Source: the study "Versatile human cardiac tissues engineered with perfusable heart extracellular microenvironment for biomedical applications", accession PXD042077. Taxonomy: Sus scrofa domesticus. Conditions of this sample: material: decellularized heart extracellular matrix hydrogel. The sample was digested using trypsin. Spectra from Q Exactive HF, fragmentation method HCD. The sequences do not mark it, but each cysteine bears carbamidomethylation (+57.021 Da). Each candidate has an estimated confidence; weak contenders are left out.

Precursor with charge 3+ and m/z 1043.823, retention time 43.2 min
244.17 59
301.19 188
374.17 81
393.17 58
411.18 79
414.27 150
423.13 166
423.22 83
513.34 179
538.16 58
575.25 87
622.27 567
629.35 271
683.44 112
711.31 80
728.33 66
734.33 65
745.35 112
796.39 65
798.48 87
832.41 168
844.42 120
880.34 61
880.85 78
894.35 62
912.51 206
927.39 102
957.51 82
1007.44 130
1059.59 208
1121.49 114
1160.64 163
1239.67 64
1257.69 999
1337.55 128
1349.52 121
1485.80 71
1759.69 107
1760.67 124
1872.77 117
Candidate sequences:
* WSHPPECINTDCFDLPTFNDAVVIGPK	secure, 99%
PTMs: only the fixed ones
Intensity explained: 69%
Bond coverage: 18 of 26
Annotated peaks: 244.17 y2, 301.19 y3, 393.17 b3-H2O, 411.18 b3, 414.27 y4, 423.13 int. DCF, 513.34 y5, 538.16 int. DCFD, 575.25 int. PTFND, 629.35 y12^2, 683.44 y7, 711.31 int. PPECIN, 734.33 b6, 798.48 y8, 894.35 b7, 912.51 y9, 1007.44 b8, 1059.59 y10, 1121.49 b9, 1160.64 y11, 1239.67 y12-H2O, 1257.69 y12, 1337.55 b11, 1485.80 y14, 1759.69 b14, 1872.77 b15